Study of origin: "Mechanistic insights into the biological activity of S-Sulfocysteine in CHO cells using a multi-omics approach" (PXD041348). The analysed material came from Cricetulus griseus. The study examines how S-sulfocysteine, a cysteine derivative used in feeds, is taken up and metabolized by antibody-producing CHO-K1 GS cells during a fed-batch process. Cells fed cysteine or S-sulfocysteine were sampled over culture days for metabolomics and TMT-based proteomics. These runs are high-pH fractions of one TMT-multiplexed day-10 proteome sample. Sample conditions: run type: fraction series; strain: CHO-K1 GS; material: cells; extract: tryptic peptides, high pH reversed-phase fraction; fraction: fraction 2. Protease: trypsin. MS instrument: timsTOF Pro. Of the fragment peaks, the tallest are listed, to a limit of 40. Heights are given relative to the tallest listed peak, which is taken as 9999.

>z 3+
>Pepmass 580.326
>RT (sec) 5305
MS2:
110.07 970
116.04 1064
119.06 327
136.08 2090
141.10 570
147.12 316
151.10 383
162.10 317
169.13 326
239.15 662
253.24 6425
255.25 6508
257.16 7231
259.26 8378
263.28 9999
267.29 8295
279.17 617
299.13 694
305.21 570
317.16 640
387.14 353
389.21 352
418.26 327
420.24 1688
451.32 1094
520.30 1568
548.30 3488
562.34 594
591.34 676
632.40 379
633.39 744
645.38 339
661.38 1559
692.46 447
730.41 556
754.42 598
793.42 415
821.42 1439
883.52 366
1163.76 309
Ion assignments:
  451.32 y1+
  692.46 y3+
  420.24 b1+
  548.30 b2+
  661.38 b3+
  821.42 b4+
  520.30 a2+
  633.39 a3+
  793.42 a4+
  305.21 cleaved tag
Possible sequences: {"[TMTpro]-DQIC[Carbamidomethyl]PEIQK[TMTpro]": "high, 99%"}
Mods: a TMTpro tag on the N-terminus, carbamidomethylation on C4 and a TMTpro tag on K9; Matched intensity: 18%